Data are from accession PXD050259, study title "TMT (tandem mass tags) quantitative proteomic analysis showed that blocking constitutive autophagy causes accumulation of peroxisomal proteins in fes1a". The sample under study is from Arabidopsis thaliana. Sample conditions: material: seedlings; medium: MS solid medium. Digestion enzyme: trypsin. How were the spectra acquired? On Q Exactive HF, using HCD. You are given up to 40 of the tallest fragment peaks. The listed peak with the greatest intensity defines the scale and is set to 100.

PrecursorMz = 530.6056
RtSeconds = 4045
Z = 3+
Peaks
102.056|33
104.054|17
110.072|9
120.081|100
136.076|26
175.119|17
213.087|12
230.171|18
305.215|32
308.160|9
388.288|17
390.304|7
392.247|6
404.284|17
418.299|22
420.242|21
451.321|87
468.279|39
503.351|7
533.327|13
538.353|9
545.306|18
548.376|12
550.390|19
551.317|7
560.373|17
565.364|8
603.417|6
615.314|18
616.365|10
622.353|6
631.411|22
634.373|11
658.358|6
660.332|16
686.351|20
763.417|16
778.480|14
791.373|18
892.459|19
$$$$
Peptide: [+304.2071]-YM[+15.9949]ALMDLQER, secure, 99%
Modified residues: a TMTpro tag on the N-terminus and oxidation on M2
Chemical formula: C62[13C]7H113N15[15N]2O21S2
Theoretical neutral mass: 1588.7914 Da
Mass error: +2.2 ppm
Bonds covered: 7 of 9
Matched peaks: 102.056: Imm-E; 104.054: Imm-M; 136.076: Imm-Y; 175.119: y1; 305.215: whole tag; 468.279: b1; 545.306: y4; 551.317: b2-CH4SO; 615.314: b2; 622.353: b3-CH4SO; 658.358: a3; 660.332: y5; 686.351: b3; 791.373: y6